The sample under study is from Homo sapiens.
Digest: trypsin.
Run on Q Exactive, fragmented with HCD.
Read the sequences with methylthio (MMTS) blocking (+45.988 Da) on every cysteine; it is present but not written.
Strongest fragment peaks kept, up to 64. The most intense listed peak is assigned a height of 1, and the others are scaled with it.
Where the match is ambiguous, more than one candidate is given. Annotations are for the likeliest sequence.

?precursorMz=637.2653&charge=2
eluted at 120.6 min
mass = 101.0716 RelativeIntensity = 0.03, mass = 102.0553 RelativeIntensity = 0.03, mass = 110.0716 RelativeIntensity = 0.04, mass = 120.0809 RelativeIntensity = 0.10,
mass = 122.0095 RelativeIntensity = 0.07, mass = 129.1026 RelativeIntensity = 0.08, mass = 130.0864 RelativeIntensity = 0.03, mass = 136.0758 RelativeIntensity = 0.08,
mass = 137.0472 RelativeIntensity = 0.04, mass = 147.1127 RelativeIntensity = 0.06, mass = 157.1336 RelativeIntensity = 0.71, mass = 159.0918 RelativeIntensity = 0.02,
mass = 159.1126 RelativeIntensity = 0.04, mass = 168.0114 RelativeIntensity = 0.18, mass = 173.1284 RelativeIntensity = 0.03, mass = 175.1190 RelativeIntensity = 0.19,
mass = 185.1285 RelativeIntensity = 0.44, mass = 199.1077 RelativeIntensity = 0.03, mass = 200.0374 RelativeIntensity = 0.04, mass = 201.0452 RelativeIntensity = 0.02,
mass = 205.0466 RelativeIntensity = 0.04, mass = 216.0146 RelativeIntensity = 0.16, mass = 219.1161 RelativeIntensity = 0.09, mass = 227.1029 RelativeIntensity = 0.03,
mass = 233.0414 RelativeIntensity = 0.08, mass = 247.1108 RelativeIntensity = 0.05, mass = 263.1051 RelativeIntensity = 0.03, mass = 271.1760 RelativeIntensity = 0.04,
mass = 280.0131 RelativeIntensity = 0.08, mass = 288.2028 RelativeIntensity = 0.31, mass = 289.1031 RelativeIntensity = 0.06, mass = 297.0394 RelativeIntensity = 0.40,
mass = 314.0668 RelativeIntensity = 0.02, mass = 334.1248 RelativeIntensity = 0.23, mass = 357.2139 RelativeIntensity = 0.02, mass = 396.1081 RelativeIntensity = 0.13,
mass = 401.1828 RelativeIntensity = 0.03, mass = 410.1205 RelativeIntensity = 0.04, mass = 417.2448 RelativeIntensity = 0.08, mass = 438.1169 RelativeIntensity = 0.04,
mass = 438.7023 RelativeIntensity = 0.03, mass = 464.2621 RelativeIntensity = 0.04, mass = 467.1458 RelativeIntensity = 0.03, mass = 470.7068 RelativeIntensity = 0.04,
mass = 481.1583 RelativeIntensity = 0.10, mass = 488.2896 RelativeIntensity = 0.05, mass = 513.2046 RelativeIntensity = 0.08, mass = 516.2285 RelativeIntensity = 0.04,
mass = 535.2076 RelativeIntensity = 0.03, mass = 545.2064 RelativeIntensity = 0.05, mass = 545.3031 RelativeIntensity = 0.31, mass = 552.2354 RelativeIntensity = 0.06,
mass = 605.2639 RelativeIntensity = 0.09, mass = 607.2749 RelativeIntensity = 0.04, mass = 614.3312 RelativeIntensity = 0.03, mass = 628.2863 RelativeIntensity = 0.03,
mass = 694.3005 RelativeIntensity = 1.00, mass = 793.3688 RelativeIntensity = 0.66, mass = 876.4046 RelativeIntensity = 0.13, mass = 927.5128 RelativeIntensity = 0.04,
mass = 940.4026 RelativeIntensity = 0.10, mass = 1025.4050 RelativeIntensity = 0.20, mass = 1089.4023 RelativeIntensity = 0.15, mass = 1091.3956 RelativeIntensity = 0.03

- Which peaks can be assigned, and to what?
  y1+ +R: 175.12
y2+ +I: 288.20
y3+ +E: 417.24
y5+ +GA: 545.30
y6+ +C: 694.30
y7+ +V: 793.37
y8+ +M[Oxidation]: 940.40
y8++: 470.71
y9+ +C: 1089.40
y9++: 545.21
b2+ +AL: 185.13
b3+ +C: 334.12
b4+ +M[Oxidation]: 481.16
y2-NH3+: 271.18
y8-CH4SO+: 876.40
y9-CH4SO+: 1025.41
y9-CH4SO++: 513.20
b5-CH4SO+: 516.23
a2+: 157.13
precursor-CH4SO++: 605.26
int M[Oxidation]V-CO: 219.12
int M[Oxidation]V: 247.11
int CM[Oxidation]: 297.04
int CM[Oxidation]V: 396.11
int LCM[Oxidation]: 410.12
imm. E: 102.06

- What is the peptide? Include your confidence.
  ALCM[Oxidation]VCGAEIR
Reliability: 99%
Lower-ranked matches: none

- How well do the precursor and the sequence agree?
  Theory gives m/z 637.2651; the error is then +0.3 ppm.

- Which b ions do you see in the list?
  b2, b3 and b4.